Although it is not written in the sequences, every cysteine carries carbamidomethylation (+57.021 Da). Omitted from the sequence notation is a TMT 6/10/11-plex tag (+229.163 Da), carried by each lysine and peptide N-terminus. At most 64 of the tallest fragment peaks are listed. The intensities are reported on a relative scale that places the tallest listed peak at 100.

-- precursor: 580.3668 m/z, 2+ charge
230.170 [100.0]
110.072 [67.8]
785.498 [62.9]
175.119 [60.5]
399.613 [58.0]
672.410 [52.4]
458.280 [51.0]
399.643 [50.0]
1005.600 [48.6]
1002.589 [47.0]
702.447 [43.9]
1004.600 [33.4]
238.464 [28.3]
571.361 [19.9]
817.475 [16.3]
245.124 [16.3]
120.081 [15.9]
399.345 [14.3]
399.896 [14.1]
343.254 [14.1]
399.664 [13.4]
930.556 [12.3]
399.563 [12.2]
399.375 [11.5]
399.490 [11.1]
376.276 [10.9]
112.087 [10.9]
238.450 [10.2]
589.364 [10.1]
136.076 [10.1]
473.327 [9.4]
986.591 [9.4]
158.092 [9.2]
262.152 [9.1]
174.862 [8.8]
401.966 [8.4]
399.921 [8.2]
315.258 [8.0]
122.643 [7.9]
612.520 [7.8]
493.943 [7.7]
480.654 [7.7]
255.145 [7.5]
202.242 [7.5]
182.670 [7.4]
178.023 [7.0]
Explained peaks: imm. R-NH3 112.087 | y(1)-NH3 158.092 | y(1) 175.119 | cleaved tag 230.170 | y(2)-NH3 245.124 | y(2) 262.152 | a(1) 315.258 | b(1) 343.254 | b(2) 458.280 | b(3) 571.361 | y(5) 589.364 | b(4) 672.410 | y(6) 702.447 | b(5) 785.498 | y(7) 817.475
Leading candidate: IDLTLLSR 0.99
Modifications: only the fixed ones | Molecular formula: C49[13C]4H95N12[15N]O15 | Calculated mass: 1158.7175 Da | Precursor error: +1.3 ppm | Share of listed intensity explained: 46% | Cleavages seen: 7 of 7 | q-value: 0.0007 | Source protein: ALF transcription elongation factor 3 (Aff3, A0A8I6GBB7) | Protein positions: 844-851 | Measured neutral mass: 1158.719 Da | Residues the ladder does not order: none

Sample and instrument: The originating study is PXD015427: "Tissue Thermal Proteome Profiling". Taxon: Rattus norvegicus. Proteolysis was carried out with trypsin. Peptides were fragmented with HCD and the spectra were recorded on Q Exactive.